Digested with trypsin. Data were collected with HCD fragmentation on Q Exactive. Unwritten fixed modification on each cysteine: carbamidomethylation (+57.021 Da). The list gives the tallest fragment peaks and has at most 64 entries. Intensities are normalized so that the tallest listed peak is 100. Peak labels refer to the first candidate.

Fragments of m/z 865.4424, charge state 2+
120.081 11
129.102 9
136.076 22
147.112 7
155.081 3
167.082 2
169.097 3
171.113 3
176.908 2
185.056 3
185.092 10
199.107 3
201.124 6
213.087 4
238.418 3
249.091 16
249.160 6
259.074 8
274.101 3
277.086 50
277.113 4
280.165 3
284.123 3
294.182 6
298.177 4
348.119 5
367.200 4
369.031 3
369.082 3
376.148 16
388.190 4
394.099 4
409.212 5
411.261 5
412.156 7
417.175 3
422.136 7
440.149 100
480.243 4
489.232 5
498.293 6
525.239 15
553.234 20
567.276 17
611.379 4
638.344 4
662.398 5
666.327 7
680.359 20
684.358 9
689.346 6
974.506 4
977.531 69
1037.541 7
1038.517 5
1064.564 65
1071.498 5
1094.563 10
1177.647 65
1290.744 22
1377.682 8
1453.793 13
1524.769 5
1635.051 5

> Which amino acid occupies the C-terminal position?
The residue is lysine (K).

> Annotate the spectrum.
| m/z | ion |
|---|---|
| 120.08 | imm. F |
| 129.10 | y1-H2O |
| 136.08 | imm. Y |
| 147.11 | y1 |
| 167.08 | internal SP-H2O |
| 185.09 | internal SP |
| 201.12 | internal LS |
| 213.09 | b2-CH4SO |
| 249.09 | a2 |
| 259.07 | b2-H2O |
| 274.10 | internal SAD |
| 277.09 | b2 |
| 280.17 | internal LSP-H2O |
| 294.18 | y2 |
| 298.18 | internal LSP |
| 376.15 | b3-CH4SO |
| 409.21 | y3 |
| 411.26 | internal ILSP |
| 412.16 | a3 |
| 422.14 | b3-H2O |
| 440.15 | b3 |
| 480.24 | y4 |
| 489.23 | b4-CH4SO |
| 498.29 | internal PSILS |
| 525.24 | a4 |
| 553.23 | b4 |
| 567.28 | y5 |
| 680.36 | y6 |
| 689.35 | b6-CH4SO |
| 977.53 | y9 |
| 1064.56 | y10 |
| 1177.65 | y11 |
| 1453.79 | y13 |

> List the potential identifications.
M[Oxidation]EYILSPSILSADFK
Posterior probability: 99%

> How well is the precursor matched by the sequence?
Theoretical m/z 865.4395; mass error +3.4 ppm.

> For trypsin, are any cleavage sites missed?
No site was missed.

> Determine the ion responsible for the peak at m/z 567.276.
m/z 567.276 corresponds to y5, i.e. the last 5 residues (SADFK), charge 1+.

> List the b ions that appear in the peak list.
b2, b3 and b4.